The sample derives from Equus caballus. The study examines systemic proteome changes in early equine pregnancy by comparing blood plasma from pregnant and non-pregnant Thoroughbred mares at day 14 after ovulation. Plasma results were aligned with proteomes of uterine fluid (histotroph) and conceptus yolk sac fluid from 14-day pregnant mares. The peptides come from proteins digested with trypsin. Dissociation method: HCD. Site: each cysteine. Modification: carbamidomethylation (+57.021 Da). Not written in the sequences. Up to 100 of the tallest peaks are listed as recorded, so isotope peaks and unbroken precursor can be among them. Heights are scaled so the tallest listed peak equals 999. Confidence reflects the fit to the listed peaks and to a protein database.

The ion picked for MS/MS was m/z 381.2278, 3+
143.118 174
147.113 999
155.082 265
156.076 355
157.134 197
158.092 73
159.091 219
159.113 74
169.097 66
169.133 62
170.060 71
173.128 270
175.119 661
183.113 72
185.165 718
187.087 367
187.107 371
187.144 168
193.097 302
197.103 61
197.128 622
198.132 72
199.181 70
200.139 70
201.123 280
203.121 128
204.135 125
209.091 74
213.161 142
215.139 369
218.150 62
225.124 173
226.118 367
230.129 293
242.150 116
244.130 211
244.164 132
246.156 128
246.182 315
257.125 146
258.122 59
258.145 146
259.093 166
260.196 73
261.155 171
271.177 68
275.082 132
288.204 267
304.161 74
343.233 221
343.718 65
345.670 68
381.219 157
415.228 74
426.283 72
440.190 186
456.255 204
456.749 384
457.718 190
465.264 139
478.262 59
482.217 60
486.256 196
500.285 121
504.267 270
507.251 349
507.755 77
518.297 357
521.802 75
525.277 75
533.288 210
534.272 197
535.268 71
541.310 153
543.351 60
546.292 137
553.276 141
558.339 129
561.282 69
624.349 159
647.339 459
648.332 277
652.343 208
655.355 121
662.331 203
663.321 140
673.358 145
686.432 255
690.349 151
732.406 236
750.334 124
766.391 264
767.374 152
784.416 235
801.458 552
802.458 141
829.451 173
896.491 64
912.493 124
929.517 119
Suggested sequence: VLQDGRLVNK 99%
Mods: none
Chemical formula: C49H88N16O15
Calculated monoisotopic mass: 1140.6615 Da
Bond coverage: 6 of 9
From protein: Vanin 2 (VNN1, A0A5F5Q314)
Protein positions: 458-467
Neutral mass: 1140.662 Da
Termini: one end was not made by the enzyme
Residues whose order the peaks leave open: G5-V8
Fragment matches: {"147.113": "y1", "185.165": "a2", "213.161": "b2", "244.130": "y2-NH3", "261.155": "y2", "343.718": "y6++", "426.283": "int(GRLV)", "456.255": "y8-H2O++", "456.749": "y8-NH3++", "465.264": "y8++", "521.802": "y9++", "652.343": "b6-NH3", "686.432": "y6", "784.416": "y7-NH3", "801.458": "y7", "802.458": "y7 isotope", "912.493": "y8-NH3", "929.517": "y8"}